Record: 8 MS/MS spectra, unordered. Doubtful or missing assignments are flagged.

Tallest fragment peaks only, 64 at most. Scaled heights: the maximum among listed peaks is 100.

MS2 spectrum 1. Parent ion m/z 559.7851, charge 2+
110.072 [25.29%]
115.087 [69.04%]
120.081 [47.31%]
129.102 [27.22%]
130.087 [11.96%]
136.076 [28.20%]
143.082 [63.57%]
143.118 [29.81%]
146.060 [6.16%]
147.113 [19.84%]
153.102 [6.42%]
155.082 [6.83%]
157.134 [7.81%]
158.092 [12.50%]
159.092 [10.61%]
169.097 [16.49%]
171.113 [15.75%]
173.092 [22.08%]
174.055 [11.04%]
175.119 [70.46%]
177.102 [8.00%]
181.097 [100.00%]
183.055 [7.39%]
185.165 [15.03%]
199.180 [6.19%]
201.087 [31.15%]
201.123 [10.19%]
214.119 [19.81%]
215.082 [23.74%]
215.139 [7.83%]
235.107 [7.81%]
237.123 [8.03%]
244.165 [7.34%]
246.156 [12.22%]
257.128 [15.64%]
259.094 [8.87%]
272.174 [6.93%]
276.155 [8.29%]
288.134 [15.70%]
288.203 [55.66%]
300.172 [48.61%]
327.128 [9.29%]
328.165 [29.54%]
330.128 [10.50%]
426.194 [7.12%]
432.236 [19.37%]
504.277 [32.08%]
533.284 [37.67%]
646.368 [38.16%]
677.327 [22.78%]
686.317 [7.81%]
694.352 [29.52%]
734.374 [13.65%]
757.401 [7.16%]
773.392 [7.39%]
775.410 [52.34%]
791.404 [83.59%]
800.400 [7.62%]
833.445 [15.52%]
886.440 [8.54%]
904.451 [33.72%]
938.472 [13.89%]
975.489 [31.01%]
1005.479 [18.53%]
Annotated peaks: {"y1": 175.119, "y2": 246.156, "y3": 432.236, "y4": 533.284, "y5": 646.368, "y6": 775.410, "y7": 904.451, "y8": 975.489, "b2": 143.082, "b3": 214.119, "y1-NH3": 158.092, "y6-H2O": 757.401, "y7-H2O": 886.440, "a2": 115.087, "internal-AEE": 330.128, "immonium W": 159.092}
Potential peptides:
1) AAAEELTWAR as its M+1 isotope (high)

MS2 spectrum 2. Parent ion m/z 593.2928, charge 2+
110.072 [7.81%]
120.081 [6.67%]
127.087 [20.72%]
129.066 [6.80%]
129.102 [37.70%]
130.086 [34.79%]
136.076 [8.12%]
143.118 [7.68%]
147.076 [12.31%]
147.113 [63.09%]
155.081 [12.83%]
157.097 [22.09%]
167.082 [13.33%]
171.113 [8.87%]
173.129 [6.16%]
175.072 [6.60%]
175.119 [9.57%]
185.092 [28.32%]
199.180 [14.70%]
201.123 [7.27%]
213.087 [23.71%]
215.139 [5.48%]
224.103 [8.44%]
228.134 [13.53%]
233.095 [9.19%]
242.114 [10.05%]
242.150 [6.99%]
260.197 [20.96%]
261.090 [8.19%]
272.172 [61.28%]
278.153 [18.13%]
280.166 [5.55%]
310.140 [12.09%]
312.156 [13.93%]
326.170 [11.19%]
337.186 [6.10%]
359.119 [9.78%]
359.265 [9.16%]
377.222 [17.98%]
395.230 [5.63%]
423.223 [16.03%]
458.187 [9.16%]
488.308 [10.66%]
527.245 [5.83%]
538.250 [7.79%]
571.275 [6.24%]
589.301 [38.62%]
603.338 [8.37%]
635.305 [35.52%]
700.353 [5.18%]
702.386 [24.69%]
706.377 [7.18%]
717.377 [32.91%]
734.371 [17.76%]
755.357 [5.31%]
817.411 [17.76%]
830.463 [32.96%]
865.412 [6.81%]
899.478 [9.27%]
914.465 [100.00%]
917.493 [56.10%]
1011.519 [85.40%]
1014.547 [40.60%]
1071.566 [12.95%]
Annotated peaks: {"y1": 147.113, "y2": 278.153, "y3": 377.222, "y5": 589.301, "y6": 702.386, "y7": 817.411, "y8": 914.465, "y9": 1011.519, "b2": 175.072, "y1-H2O": 129.102, "y1-NH3": 130.086, "a2": 147.076, "internal-PPD": 310.140, "internal-PDV": 312.156, "internal-PDL": 326.170, "internal-PPDL": 423.223, "internal-PDLPD": 538.250, "internal-PPDLPD": 635.305}
Potential peptides:
1) SSPPDLPDVMK (high)

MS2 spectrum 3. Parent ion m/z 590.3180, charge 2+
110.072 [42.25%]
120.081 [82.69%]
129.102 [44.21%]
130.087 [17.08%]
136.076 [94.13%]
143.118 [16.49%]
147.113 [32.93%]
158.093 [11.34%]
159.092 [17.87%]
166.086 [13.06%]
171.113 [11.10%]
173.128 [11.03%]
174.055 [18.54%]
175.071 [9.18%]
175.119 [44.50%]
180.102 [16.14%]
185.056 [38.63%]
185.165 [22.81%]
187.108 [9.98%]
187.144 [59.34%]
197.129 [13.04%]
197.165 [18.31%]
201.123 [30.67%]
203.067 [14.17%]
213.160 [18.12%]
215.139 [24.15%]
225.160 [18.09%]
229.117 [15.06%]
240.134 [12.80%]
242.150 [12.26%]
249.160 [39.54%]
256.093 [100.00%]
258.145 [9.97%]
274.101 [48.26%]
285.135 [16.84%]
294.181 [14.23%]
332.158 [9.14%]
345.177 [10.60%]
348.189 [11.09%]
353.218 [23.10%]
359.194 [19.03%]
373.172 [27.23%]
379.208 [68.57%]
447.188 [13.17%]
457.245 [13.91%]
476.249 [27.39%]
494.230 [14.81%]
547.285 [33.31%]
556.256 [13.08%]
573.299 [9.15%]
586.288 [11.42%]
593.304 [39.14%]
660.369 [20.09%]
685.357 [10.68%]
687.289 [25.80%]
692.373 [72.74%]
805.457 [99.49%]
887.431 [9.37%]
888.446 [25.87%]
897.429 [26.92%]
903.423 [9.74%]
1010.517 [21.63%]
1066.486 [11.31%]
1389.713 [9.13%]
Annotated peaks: {"y1": 175.119, "y3": 379.208, "y5": 593.304, "y6": 692.373, "y7": 805.457, "b2": 203.067, "b3": 274.101, "b4": 373.172, "y1-NH3": 158.093, "b2-H2O": 185.056, "b3-H2O": 256.093, "a2": 175.071, "a4": 345.177, "internal-SAV-H2O": 240.134, "internal-SAV": 258.145, "immonium F": 120.081}
Potential peptides:
1) DSAVLVVDFGR as its M+2 isotope (high)

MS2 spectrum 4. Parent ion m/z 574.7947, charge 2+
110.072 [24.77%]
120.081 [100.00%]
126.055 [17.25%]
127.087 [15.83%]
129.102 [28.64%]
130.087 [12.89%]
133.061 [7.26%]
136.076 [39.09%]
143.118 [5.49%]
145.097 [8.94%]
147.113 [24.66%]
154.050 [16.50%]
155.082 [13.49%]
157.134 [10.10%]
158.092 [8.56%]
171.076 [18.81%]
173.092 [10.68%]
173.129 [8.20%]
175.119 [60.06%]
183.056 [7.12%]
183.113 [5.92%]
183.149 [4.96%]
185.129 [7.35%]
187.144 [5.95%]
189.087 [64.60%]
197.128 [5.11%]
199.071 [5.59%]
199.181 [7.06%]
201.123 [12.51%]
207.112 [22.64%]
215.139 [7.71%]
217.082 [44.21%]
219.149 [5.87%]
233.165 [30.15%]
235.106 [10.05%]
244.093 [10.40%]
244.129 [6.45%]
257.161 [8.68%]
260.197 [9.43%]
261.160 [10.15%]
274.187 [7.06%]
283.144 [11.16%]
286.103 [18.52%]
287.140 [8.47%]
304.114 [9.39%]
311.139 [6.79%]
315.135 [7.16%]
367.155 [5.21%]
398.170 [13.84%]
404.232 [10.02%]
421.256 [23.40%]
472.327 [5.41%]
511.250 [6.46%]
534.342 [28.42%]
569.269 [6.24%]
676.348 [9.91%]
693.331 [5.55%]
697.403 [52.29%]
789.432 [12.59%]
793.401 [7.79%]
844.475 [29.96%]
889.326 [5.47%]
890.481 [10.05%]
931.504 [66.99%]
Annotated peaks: {"y1": 175.119, "y2": 274.187, "y3": 421.256, "y4": 534.342, "y5": 697.403, "y6": 844.475, "y7": 931.504, "b2": 217.082, "b3": 304.114, "y1-NH3": 158.092, "y2-NH3": 257.161, "y3-NH3": 404.232, "b2-H2O": 199.071, "b3-H2O": 286.103, "a2": 189.087, "internal-SF-CO": 207.112, "internal-IF-CO": 233.165, "internal-SF": 235.106, "internal-IF": 261.160, "internal-FY-CO": 283.144, "internal-FY": 311.139, "internal-SFY": 398.170, "immonium F": 120.081, "immonium Y": 136.076}
Potential peptides:
1) SESFYIFVR as its M+1 isotope (high)

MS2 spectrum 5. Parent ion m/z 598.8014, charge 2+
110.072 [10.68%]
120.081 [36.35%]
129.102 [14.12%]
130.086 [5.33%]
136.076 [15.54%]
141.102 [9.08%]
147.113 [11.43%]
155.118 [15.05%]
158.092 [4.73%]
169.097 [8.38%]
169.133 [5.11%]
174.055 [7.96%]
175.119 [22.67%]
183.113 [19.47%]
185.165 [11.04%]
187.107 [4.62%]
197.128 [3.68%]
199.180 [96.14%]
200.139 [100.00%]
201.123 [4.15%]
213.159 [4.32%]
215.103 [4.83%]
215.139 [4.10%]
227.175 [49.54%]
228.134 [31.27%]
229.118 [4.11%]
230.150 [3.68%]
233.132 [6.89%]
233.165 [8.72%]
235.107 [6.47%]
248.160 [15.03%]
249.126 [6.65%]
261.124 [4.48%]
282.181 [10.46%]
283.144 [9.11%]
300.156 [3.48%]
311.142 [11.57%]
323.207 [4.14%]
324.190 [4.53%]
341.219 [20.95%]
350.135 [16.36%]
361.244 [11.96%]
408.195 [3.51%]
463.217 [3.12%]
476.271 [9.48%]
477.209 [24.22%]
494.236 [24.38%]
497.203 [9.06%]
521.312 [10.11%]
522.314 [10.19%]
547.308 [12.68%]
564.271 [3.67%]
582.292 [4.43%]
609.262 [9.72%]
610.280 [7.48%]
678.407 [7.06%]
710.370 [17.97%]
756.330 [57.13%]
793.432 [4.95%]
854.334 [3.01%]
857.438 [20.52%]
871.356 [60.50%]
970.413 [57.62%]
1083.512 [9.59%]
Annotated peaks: {"y1": 175.119, "y3": 494.236, "y4": 609.262, "y5": 756.330, "y6": 871.356, "y8": 1083.512, "b2": 227.175, "y1-NH3": 158.092, "y3-NH3": 477.209, "y6-NH3": 854.334, "a2": 199.180, "internal-LV-CO": 185.165, "internal-VD-CO": 187.107, "internal-LV": 213.159, "internal-VD": 215.103, "immonium F": 120.081}
Potential peptides:
1) LLVDFDW[+31.9898]TR (fairly high)

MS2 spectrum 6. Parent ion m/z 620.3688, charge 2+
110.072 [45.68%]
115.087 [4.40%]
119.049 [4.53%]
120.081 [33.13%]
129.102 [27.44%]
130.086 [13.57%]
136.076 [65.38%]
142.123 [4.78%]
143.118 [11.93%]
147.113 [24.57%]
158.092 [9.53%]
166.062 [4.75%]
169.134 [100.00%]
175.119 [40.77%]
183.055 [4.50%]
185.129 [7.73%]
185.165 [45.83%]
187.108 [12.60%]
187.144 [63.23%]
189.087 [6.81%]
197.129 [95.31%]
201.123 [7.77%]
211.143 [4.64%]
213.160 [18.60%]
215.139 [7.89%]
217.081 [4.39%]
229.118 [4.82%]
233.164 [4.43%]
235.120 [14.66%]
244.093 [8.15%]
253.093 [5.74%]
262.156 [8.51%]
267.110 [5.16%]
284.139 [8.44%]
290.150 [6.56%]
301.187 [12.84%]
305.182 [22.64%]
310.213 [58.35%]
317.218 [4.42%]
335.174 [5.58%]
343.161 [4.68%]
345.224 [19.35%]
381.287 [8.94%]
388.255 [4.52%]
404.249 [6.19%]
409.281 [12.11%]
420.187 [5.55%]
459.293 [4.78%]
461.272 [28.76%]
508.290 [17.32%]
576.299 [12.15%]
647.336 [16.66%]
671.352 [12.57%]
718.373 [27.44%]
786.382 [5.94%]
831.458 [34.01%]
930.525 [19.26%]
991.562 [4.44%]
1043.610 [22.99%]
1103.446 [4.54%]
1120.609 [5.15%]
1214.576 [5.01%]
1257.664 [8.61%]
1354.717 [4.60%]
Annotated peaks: {"y1": 147.113, "y3": 305.182, "y4": 404.249, "y5": 461.272, "y6": 576.299, "y7": 647.336, "y8": 718.373, "y9": 831.458, "y10": 930.525, "y11": 1043.610, "b2": 197.129, "b3": 310.213, "b4": 409.281, "y1-H2O": 129.102, "y1-NH3": 130.086, "a2": 169.134, "a4": 381.287, "internal-LA": 185.129, "internal-VL-CO": 185.165, "internal-VL": 213.160, "internal-ADG": 244.093, "internal-ADGV": 343.161}
Potential peptides:
1) PVLVLAADGVGTK (high)

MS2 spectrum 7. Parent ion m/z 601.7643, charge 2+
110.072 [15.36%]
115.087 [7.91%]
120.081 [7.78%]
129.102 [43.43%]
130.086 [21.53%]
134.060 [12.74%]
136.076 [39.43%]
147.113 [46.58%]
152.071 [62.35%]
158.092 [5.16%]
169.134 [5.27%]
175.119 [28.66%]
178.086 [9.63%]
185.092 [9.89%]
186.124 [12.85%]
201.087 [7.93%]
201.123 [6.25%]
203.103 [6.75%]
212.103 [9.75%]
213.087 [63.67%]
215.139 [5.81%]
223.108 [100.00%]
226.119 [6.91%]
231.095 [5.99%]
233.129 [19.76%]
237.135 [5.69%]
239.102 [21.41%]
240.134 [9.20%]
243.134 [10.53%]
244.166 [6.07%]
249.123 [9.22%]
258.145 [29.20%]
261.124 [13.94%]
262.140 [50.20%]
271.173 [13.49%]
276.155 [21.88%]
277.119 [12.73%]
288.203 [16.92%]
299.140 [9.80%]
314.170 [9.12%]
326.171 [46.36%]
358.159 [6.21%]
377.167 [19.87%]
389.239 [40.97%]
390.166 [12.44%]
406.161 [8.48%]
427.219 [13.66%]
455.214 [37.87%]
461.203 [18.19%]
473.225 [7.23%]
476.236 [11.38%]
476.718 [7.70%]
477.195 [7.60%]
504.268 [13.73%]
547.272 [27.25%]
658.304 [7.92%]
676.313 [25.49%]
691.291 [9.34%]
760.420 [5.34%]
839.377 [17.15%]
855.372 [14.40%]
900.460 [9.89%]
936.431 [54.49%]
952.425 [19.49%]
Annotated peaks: {"y1": 147.113, "y2": 262.140, "y3": 377.167, "y4": 476.236, "y5": 547.272, "y6": 676.313, "y7": 839.377, "y8": 952.425, "y8(2+)": 476.718, "y1-H2O": 129.102, "y1-NH3": 130.086, "y6-H2O": 658.304, "a2": 223.108, "internal-P[+15.9949]YE": 406.161, "internal-P[+15.9949]YEA": 477.195, "internal-P[+15.9949]YEAVD": 691.291, "immonium Y": 136.076}
Potential peptides:
1) SYP[+15.9949]YEAVDDK (medium)

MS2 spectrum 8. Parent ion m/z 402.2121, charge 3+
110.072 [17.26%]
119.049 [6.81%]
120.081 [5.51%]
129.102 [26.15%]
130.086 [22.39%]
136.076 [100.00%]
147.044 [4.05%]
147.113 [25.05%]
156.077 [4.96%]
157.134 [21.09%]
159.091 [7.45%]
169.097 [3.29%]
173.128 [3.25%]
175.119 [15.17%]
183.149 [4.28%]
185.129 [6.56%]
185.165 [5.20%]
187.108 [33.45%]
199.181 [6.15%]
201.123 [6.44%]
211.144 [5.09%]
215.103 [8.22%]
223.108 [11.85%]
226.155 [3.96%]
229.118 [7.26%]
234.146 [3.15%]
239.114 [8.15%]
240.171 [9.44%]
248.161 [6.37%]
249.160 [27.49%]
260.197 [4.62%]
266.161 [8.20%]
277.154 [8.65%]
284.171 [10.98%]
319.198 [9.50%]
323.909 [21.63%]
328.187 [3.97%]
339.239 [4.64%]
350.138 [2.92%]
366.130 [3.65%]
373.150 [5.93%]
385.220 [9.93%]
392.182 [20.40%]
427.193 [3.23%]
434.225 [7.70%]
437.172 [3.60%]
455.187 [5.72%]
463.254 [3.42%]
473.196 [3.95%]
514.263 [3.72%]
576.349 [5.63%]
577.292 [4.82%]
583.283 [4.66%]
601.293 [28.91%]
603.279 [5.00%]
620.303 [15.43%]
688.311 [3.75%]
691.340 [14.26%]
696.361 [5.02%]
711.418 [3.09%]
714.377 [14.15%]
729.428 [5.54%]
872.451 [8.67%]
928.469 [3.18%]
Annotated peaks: {"y1": 147.113, "y2": 284.171, "y3": 385.220, "y4": 514.263, "y5": 601.293, "y6": 714.377, "y8": 928.469, "b2": 277.154, "b3": 392.182, "y1-H2O": 129.102, "y1-NH3": 130.086, "y2-H2O": 266.161, "y5-H2O": 583.283, "y6-H2O": 696.361, "a2": 249.160, "internal-IS-CO": 173.128, "internal-DV-CO": 187.108, "internal-IS": 201.123, "internal-DV": 215.103, "internal-ID": 229.118, "internal-TH": 239.114, "internal-IDV": 328.187, "internal-SETH": 455.187, "immonium H": 110.072, "immonium Y": 136.076}
Potential peptides:
1) YIDVISETHK (high)

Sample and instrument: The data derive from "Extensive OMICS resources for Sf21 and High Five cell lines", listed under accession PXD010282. The study covers Spodoptera frugiperda and Trichoplusia ni. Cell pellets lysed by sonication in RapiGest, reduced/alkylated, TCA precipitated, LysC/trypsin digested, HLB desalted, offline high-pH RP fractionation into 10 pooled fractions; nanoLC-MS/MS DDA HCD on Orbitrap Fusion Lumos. Enzyme used for proteolysis: trypsin. Fragments with a clear isotope pattern were recalculated as singly charged ions.